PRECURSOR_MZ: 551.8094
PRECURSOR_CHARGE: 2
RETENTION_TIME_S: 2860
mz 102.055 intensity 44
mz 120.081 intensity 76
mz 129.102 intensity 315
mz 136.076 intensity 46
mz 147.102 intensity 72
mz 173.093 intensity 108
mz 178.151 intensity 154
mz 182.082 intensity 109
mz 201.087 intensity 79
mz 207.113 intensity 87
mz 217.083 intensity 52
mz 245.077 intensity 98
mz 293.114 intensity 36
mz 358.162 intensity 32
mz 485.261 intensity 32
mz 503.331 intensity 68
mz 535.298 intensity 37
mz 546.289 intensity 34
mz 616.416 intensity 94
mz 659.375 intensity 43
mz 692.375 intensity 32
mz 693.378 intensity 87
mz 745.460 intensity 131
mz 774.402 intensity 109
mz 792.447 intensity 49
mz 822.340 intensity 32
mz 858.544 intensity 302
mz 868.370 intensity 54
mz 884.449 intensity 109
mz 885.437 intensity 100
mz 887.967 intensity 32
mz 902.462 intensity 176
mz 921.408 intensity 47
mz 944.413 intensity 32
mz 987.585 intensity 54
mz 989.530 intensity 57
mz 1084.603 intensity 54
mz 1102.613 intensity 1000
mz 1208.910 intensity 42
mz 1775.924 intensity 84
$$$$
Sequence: DELELKRSL
Confidence: 0.98
Runners-up: none found
Formula: C47H83N13O17 | Cleavages seen: 5 of 8 | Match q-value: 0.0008 | Protein match: Spermatogenesis-associated protein 6 (SPATA6, Q9NWH7) | Organism: Homo sapiens | Order not shown by the fragments: K6-L9
Peak annotations: immonium E at 102.055, a(2) at 217.083, b(2) at 245.077, b(3) at 358.162, y(4) at 503.331, y(5) at 616.416, y(6) at 745.460, y(7) at 858.544, y(8) at 987.585, precursor at 1102.613

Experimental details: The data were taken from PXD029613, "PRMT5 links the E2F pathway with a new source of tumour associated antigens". The sample was sourced from Homo sapiens. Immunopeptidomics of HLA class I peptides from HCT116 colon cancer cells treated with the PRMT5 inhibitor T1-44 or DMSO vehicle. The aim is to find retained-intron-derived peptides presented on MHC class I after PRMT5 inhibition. Experimental condition: strain: HCT116; material: colon cancer cells. Digestion enzyme: none used. The instrument in this experiment was Orbitrap Fusion Lumos.